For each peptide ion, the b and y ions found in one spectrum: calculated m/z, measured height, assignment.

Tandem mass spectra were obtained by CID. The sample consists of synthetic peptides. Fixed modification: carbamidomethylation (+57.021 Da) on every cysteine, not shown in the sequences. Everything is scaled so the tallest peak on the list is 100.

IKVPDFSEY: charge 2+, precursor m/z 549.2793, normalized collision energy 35
182.081 Th / 55.1 y1;
242.186 Th / 44.9 b2;
277.171 Th / 3.4 b5++;
311.124 Th / 6.7 y2;
341.255 Th / 43.8 b3;
350.705 Th / 2.2 b6++;
394.221 Th / 4.5 b7++;
398.156 Th / 13.5 y3;
438.307 Th / 9.0 b4;
458.742 Th / 62.9 b8++;
492.737 Th / 13.5 y8++;
553.334 Th / 2.2 b5;
660.251 Th / 6.7 y5;
700.403 Th / 28.1 b6;
757.304 Th / 75.3 y6;
787.435 Th / 11.2 b7;
856.372 Th / 100.0 y7;
916.477 Th / 100.0 b8;
984.467 Th / 6.7 y8

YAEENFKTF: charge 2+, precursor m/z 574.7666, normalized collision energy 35
166.086 Th / 12.8 y1;
235.108 Th / 57.5 b2;
267.134 Th / 53.2 y2;
328.674 Th / 4.3 y5++;
364.150 Th / 23.4 b3;
393.195 Th / 6.4 y6++;
395.229 Th / 38.3 y3;
441.703 Th / 4.3 b7++;
457.716 Th / 6.4 y7++;
492.227 Th / 85.1 b8++;
493.193 Th / 31.9 b4;
542.297 Th / 44.7 y4;
607.236 Th / 14.9 b5;
656.340 Th / 42.6 y5;
754.304 Th / 29.8 b6;
785.383 Th / 48.9 y6;
882.399 Th / 55.3 b7;
914.425 Th / 100.0 y7;
983.447 Th / 57.5 b8;
985.463 Th / 19.2 y8

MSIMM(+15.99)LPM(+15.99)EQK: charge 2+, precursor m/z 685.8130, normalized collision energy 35
219.080 Th / 1.3 b2;
275.171 Th / 2.6 y2;
332.164 Th / 9.2 b3;
404.214 Th / 5.3 y3;
454.714 Th / 1.3 y7++;
463.204 Th / 3.9 b4;
520.235 Th / 13.2 y8++;
551.249 Th / 3.9 y4;
576.777 Th / 30.3 y9++;
610.240 Th / 19.7 b5;
620.293 Th / 7.9 y10++;
648.302 Th / 100.0 y5;
723.324 Th / 22.4 b6;
761.386 Th / 48.7 y6;
820.377 Th / 1.3 b7;
908.422 Th / 44.7 y7;
967.412 Th / 5.3 b8;
1039.462 Th / 32.9 y8;
1096.455 Th / 6.6 b9;
1152.546 Th / 2.6 y9;
1224.513 Th / 11.8 b10;
1239.578 Th / 1.3 y10

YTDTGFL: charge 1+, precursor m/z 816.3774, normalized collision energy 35
279.170 Th / 1.0 y2;
380.145 Th / 5.0 b3;
437.239 Th / 5.0 y4;
481.193 Th / 10.0 b4;
538.214 Th / 19.0 b5;
552.266 Th / 8.0 y5;
653.314 Th / 2.0 y6;
685.283 Th / 100.0 b6

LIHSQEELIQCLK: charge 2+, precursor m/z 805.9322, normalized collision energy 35
364.234 Th / 9.0 b3;
420.228 Th / 6.0 y3;
451.266 Th / 2.0 b4;
532.293 Th / 1.0 b9++;
548.286 Th / 10.0 y4;
579.325 Th / 3.0 b5;
661.370 Th / 9.0 y5;
676.337 Th / 3.0 b11++;
692.848 Th / 100.0 y11++;
708.367 Th / 5.0 b6;
749.390 Th / 3.0 y12++;
774.454 Th / 9.0 y6;
837.410 Th / 7.0 b7;
903.497 Th / 10.0 y7;
950.494 Th / 11.0 b8;
1032.539 Th / 12.0 y8;
1063.578 Th / 16.0 b9;
1160.598 Th / 9.0 y9;
1191.637 Th / 6.0 b10;
1247.630 Th / 28.0 y10;
1351.667 Th / 2.0 b11;
1384.689 Th / 3.0 y11;
1464.752 Th / 2.0 b12

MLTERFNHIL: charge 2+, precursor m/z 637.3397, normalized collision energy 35
245.186 Th / 4.0 y2;
382.245 Th / 3.0 y3;
389.699 Th / 2.0 b6++;
400.232 Th / 1.0 y6++;
464.754 Th / 1.0 y7++;
496.288 Th / 1.0 y4;
515.277 Th / 100.0 y8++;
571.819 Th / 96.0 y9++;
778.392 Th / 2.0 b6;
799.457 Th / 3.0 y6;
892.435 Th / 7.0 b7;
1029.493 Th / 20.0 b8

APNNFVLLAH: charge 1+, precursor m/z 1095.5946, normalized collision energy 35
340.198 Th / 2.3 y3;
397.183 Th / 1.1 b4;
453.282 Th / 6.8 y4;
544.251 Th / 17.0 b5;
552.350 Th / 6.8 y5;
643.320 Th / 12.5 b6;
699.419 Th / 5.7 y6;
756.404 Th / 19.3 b7;
813.462 Th / 15.9 y7;
869.488 Th / 56.8 b8;
927.505 Th / 31.8 y8;
940.525 Th / 100.0 b9;
1024.557 Th / 6.8 y9

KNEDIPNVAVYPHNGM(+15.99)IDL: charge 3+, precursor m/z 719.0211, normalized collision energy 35
247.129 Th / 9.0 y2;
360.213 Th / 3.0 y3;
406.201 Th / 1.0 b7++;
455.735 Th / 17.0 b8++;
456.716 Th / 8.0 y8++;
491.254 Th / 30.0 b9++;
507.248 Th / 1.0 y4;
538.247 Th / 33.0 y9++;
540.788 Th / 41.0 b10++;
564.270 Th / 2.0 y5;
587.782 Th / 12.0 y10++;
600.299 Th / 32.0 b5;
622.320 Th / 39.0 b11++;
623.300 Th / 13.0 y11++;
670.846 Th / 4.0 b12++;
672.834 Th / 3.0 y12++;
678.313 Th / 3.0 y6;
697.352 Th / 7.0 b6;
739.375 Th / 1.0 b13++;
778.382 Th / 9.0 y14++;
796.397 Th / 1.0 b14++;
811.394 Th / 9.0 b7;
815.372 Th / 3.0 y7;
824.908 Th / 3.0 b15++;
892.438 Th / 1.0 y16++;
898.425 Th / 28.0 b16++;
910.463 Th / 9.0 b8;
912.424 Th / 42.0 y8;
954.967 Th / 100.0 b17++;
956.959 Th / 3.0 y17++;
981.500 Th / 13.0 b9;
1012.481 Th / 76.0 b18++;
1013.981 Th / 27.0 y18++;
1075.488 Th / 34.0 y9;
1080.568 Th / 18.0 b10;
1174.556 Th / 12.0 y10;
1243.632 Th / 3.0 b11;
1245.593 Th / 4.0 y11

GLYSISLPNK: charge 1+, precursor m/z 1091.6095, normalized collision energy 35
334.176 Th / 2.0 b3;
358.208 Th / 100.0 y3;
421.208 Th / 5.0 b4;
471.293 Th / 42.0 y4;
534.292 Th / 12.0 b5;
558.325 Th / 67.0 y5;
621.324 Th / 12.0 b6;
671.409 Th / 27.0 y6;
734.408 Th / 18.0 b7;
758.441 Th / 32.0 y7;
831.461 Th / 2.0 b8;
921.504 Th / 26.0 y8;
945.504 Th / 2.0 b9

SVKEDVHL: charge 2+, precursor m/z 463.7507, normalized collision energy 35
187.108 Th / 8.0 b2;
242.132 Th / 1.0 y4++;
269.161 Th / 14.0 y2;
315.203 Th / 2.0 b3;
368.229 Th / 87.0 y3;
370.701 Th / 90.0 y6++;
398.203 Th / 100.0 b7++;
420.235 Th / 7.0 y7++;
444.245 Th / 9.0 b4;
483.256 Th / 7.0 y4;
559.272 Th / 92.0 b5;
612.299 Th / 27.0 y5;
658.341 Th / 19.0 b6;
740.394 Th / 37.0 y6;
795.400 Th / 2.0 b7

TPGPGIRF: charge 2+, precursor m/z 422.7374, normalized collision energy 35
166.086 Th / 87.0 y1;
199.108 Th / 19.0 b2;
256.129 Th / 8.0 b3;
295.176 Th / 19.0 y5++;
322.187 Th / 7.0 y2;
323.687 Th / 55.0 y6++;
340.198 Th / 11.0 b7++;
353.182 Th / 1.0 b4;
372.214 Th / 100.0 y7++;
410.203 Th / 5.0 b5;
435.271 Th / 3.0 y3;
492.293 Th / 23.0 y4;
523.287 Th / 2.0 b6;
589.346 Th / 24.0 y5;
646.367 Th / 54.0 y6;
679.389 Th / 58.0 b7;
743.420 Th / 2.0 y7

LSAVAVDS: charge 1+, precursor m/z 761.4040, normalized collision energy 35
272.160 Th / 2.0 b3;
371.229 Th / 12.0 b4;
391.182 Th / 5.0 y4;
442.266 Th / 35.0 b5;
490.251 Th / 6.0 y5;
541.334 Th / 100.0 b6;
561.288 Th / 4.0 y6;
656.361 Th / 75.0 b7

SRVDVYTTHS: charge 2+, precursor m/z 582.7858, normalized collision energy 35
243.109 Th / 15.5 y2;
244.140 Th / 2.8 b2;
344.156 Th / 7.0 y3;
411.685 Th / 2.8 y7++;
445.204 Th / 7.0 y4;
458.236 Th / 32.4 b4;
461.735 Th / 2.8 b8++;
530.265 Th / 100.0 b9++;
539.270 Th / 35.2 y9++;
557.304 Th / 14.1 b5;
608.267 Th / 8.5 y5;
707.336 Th / 15.5 y6;
720.367 Th / 18.3 b6;
821.415 Th / 18.3 b7;
822.363 Th / 9.9 y7;
921.431 Th / 5.6 y8;
922.463 Th / 71.8 b8;
1059.522 Th / 4.2 b9